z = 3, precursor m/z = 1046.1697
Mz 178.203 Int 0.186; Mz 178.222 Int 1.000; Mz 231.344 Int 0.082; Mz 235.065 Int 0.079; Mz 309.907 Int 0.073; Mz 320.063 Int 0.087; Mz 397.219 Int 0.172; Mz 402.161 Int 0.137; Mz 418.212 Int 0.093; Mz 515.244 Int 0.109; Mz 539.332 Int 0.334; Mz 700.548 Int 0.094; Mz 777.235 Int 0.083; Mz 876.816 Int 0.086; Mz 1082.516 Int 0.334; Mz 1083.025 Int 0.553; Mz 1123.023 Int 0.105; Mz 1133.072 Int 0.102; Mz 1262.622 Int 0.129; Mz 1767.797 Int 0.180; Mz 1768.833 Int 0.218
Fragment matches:
397.219,internal-PGK[GG]
402.161,b5
515.244,b6
539.332,y5
1082.516,y18 2+
1083.025,y18 2+ isotope
1262.622,y11-H2O
Match: SGDAAIVEMVPGK[GG]PMC[Carbamidomethyl]VESFSQYPPLGR - toss-up, 60%; alternatively anything else - toss-up, 40%

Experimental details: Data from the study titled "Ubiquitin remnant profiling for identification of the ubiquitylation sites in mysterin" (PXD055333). The biological source of the sample is Homo sapiens. Experimental condition: strain: HEK293T; material: cells; genotype: mysterin RING finger mutant (H4014N) overexpression; extract: K-ε-GG ubiquitin remnant peptide enrichment. The protease used was trypsin. How were the spectra acquired? On Orbitrap Fusion Lumos, using HCD.